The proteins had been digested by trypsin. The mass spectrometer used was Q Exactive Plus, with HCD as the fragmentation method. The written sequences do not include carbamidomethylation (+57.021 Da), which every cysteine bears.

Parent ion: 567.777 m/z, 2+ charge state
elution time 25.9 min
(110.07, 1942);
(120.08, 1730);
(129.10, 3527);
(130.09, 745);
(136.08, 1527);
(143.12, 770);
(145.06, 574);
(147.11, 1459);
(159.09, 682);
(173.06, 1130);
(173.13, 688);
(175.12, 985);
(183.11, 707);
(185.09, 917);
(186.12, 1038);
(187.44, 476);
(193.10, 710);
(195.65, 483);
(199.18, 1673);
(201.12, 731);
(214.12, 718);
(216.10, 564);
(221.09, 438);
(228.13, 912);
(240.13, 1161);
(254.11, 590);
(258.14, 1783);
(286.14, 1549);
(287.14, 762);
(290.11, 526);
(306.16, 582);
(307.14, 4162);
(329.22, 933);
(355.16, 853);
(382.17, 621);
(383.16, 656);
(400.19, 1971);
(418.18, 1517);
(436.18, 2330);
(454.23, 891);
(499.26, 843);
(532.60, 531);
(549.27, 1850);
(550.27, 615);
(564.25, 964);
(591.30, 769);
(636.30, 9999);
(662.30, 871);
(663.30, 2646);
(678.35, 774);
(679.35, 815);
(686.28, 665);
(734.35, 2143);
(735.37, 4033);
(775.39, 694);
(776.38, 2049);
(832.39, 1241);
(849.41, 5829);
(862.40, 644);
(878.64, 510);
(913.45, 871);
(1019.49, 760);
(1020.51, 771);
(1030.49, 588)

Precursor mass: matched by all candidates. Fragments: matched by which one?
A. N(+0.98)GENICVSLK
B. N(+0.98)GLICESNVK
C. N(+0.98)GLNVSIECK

Result: C, N(+0.98)GLNVSIECK.

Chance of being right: 98%
Peak identities: 636.30 is y5 | 849.41 is y7 | 307.14 is y2 | 735.37 is y6 | 129.10 is y1-H2O | 436.18 is y3 | 400.19 is b4 | 549.27 is y4 | 258.14 is a3 | 286.14 is b3 | 418.18 is y3-H2O | 147.11 is y1 | 832.39 is y7-NH3 | 173.06 is b2 | 186.12 is NV-CO internal | 228.13 is LN internal | 499.26 is b5 | 130.09 is y1-NH3 | 201.12 is SI internal | 214.12 is NV internal | 183.11 is SI-H2O internal | 173.13 is SI-CO internal | 383.16 is b4-NH3 | 382.17 is b4-H2O | 145.06 is a2 | 290.11 is y2-NH3